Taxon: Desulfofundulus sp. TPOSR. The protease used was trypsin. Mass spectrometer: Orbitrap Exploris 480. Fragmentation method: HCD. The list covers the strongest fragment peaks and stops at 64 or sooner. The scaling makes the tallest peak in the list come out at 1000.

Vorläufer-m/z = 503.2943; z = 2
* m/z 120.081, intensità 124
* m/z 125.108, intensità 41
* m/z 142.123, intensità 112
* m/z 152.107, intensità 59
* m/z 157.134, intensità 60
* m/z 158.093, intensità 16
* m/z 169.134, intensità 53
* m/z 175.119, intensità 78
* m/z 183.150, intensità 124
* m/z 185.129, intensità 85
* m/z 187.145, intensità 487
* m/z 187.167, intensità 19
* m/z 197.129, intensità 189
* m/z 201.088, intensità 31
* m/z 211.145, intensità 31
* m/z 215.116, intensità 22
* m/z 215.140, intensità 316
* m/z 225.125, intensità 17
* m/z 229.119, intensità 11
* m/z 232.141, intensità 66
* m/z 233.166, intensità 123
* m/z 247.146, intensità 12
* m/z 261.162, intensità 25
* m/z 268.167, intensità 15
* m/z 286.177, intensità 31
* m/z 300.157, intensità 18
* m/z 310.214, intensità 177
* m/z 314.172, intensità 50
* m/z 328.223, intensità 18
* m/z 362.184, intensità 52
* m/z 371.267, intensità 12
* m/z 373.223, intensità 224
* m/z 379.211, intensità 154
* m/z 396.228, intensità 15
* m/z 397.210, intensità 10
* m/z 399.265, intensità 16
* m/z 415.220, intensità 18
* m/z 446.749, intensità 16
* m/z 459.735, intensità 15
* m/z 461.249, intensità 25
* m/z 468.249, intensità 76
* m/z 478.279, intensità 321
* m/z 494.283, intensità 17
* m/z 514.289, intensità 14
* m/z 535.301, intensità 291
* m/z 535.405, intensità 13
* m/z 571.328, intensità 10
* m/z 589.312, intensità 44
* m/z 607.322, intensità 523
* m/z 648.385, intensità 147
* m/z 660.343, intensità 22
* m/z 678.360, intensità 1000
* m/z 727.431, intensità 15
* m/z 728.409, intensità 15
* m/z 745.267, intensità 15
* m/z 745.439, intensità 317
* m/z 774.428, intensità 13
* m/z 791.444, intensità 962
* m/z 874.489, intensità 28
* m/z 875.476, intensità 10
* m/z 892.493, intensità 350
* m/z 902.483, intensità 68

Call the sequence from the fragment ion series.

The 2+ precursor ion, m/z 503.2943, has neutral mass 1004.574 Da.

y series | from C-terminus | start H2O + H+ (19.018):
y1 175.119: +156.101 = R
y2 232.141: +57.022 = G
y3 379.211: +147.070 = F
y4 478.279: +99.068 = V
y5 607.322: +129.043 = E
y6 678.360: +71.038 = A
y7 791.444: +113.084 = L/I
y8 892.493: +101.049 = T
Gap between the last y ion and the whole peptide (MH+): 113.09 = L/I

b series, N-terminal end first, starting from the mass of a proton (1.007):
b2 215.140: +214.133 = a mass that would fit L/I + T
b3 328.223: +113.083 = L/I
b4 399.265: +71.042 = A

Record: peptide LTLAEVFGR, matched; mass 1004.565 Da, calculated. Telling L from I takes more than these masses.

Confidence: very high
Explained peaks: 120.081: imm. F | 157.134: int LA-CO | 158.093: y1-NH3 | 175.119: y1 | 185.129: int LA | 187.145: a2 | 197.129: b2-H2O | 201.088: int AE | 215.116: y2-NH3 | 215.140: b2 | 229.119: int EV | 232.141: y2 | 247.146: int VF | 268.167: int TLA-H2O | 286.177: int TLA | 300.157: int AEV | 310.214: b3-H2O | 314.172: int LAE | 328.223: b3 | 362.184: y3-NH3 | 371.267: a4 | 379.211: y3 | 396.228: y7^2 | 399.265: b4 | 415.220: int TLAE | 446.749: y8^2 | 461.249: y4-NH3 | 478.279: y4 | 494.283: p-H2O^2 | 589.312: y5-H2O | 607.322: y5 | 660.343: y6-H2O | 678.360: y6 | 791.444: y7 | 874.489: y8-H2O | 892.493: y8